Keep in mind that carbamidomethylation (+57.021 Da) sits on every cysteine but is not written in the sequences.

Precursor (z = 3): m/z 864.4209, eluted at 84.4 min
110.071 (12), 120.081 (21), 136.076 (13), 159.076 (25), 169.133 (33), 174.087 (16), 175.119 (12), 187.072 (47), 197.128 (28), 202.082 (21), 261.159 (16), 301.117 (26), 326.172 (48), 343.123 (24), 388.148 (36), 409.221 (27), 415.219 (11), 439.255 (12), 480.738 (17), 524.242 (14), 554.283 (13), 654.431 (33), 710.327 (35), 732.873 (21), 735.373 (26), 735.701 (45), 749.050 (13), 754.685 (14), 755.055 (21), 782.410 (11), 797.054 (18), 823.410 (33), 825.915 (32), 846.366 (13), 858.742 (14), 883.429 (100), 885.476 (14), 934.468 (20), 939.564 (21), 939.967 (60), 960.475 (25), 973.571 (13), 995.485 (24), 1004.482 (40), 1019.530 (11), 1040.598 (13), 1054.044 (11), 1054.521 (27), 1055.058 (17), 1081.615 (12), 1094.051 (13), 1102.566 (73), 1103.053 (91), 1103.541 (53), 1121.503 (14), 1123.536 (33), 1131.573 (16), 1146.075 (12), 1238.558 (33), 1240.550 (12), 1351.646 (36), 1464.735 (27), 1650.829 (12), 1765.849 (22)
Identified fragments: 175.119: y1 +R, 409.221: y3 +YA, 524.242: y4 +D, 710.327: y5 +W, 823.410: y6 +L, 960.475: y7 +H, 480.738: y7^2+, 1123.536: y8 +Y, 1238.558: y9 +D, 1351.646: y10 +L, 1464.735: y11 +L, 732.873: y11^2+, 782.410: y12^2+ +V, 1650.829: y13 +S, 825.915: y13^2+, 1765.849: y14 +N(+0.98), 883.429: y14^2+, 939.967: y15^2+ +I, 1004.482: y16^2+ +E, 1054.044: y17^2+ +V, 1102.566: y18^2+ +P, 1146.075: y19^2+ +S, 187.072: b2 +GE, 301.117: b3 +N, 388.148: b4 +S, 995.485: y16-H2O^2+, 1094.051: y18-NH3^2+, 159.076: a2, 858.742: p-NH3^3+, 169.133: internal PV-CO, 174.087: internal NS-CO, 197.128: internal PV, 202.082: internal NS, 326.172: internal PVE, 415.219: internal IN(+0.98)SV, 439.255: internal PVEI, 554.283: internal PVEIN(+0.98), 110.071: immonium H, 136.076: immonium Y
Peptide: GENSPVEIN(+0.98)SVLLDYHLWDYAR, 99%
Precursor mass error: +2.7 ppm
Share of listed intensity explained: 65%
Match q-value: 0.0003
Source protein: Queuosine 5'-phosphate N-glycosylase/hydrolase (QNG1, G3X8U3)
Location: 298-319
Observed mass: 2590.241 Da

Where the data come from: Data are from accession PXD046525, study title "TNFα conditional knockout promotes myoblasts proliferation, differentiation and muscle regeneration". The sample was sourced from Mus musculus. The study asks how loss of TNFα in muscle affects myoblast differentiation and which proteins in the TNFα pathway change. Primary myoblasts from floxed control and TNFα conditional knockout mice were differentiated for 2 days, and their nuclear and cytoplasmic proteins were profiled separately. Sample details: material: primary myoblasts; genotype: floxed control (Tnf flox); time: 2 days differentiation; extract: cytoplasmic protein fraction. enzyme=trypsin. Fragmentation by HCD; spectra measured on Orbitrap Exploris 480.